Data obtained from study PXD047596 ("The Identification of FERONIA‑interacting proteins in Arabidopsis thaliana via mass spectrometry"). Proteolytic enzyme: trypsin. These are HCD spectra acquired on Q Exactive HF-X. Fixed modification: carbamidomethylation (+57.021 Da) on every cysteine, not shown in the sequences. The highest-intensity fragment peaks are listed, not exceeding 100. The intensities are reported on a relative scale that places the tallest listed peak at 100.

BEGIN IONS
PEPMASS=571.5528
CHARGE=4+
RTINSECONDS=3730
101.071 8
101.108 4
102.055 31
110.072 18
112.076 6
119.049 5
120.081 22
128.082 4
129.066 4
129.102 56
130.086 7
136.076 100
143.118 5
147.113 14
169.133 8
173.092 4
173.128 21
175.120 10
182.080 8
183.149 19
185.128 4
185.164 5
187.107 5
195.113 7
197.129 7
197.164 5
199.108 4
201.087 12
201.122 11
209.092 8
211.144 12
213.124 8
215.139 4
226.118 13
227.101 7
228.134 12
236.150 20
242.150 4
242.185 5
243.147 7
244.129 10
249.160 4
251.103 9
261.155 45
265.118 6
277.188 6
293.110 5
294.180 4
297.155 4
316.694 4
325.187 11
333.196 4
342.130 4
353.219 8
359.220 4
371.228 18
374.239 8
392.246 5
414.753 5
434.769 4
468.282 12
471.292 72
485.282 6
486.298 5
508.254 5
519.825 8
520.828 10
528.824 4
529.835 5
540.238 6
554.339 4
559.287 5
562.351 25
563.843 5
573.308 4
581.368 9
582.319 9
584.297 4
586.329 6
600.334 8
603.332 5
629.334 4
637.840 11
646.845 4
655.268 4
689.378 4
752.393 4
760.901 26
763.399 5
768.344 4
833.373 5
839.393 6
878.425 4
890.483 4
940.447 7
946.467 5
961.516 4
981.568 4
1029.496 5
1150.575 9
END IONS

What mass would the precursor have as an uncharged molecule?
It comes to 2282.182 Da, via (m/z − 1.00728) × 4.

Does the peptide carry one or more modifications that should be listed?
Modifications to report: none.

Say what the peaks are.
{"147.113": "y1 +K", "261.155": "y2 +N", "374.239": "y3 +I", "471.292": "y4 +P", "236.150": "y4++", "600.334": "y5 +E", "763.399": "y6 +Y", "878.425": "y7 +D", "242.185": "b2 +KI", "371.228": "b3 +E", "468.282": "b4 +P", "581.368": "b5 +I", "981.568": "b9", "603.332": "b11++ +HS", "646.845": "b12++ +S", "760.901": "b14++ +ID", "129.102": "y1-H2O", "130.086": "y1-NH3", "243.147": "y2-H2O", "244.129": "y2-NH3", "582.319": "y5-H2O", "353.219": "b3-H2O", "333.196": "b6-NH3++", "637.840": "b12-H2O++", "752.393": "b14-NH3++", "946.467": "b17-H2O++", "101.108": "a1", "173.092": "internal TA", "173.128": "internal SI-CO", "183.149": "internal PI-CO", "185.128": "internal AL", "197.129": "internal IT-H2O", "199.108": "internal EP-CO", "201.122": "internal SI", "209.092": "internal EP-H2O", "211.144": "internal PI", "215.139": "internal IT", "227.101": "internal EP", "228.134": "internal IN", "325.187": "internal PIN", "102.055": "immonium E", "110.072": "immonium H", "136.076": "immonium Y"}

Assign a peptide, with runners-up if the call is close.
KIEPITALDHSSIDYEPINK
Confidence in the match: 0.99

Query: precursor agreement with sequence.
Using the theoretical m/z of 571.5521, one obtains an error of +1.2 ppm.

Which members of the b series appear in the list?
b2, b3, b4, b5, b9, b11, b12 and b14.

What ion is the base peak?
The identity of the m/z 136.076 peak is immonium Y: the immonium ion of tyrosine.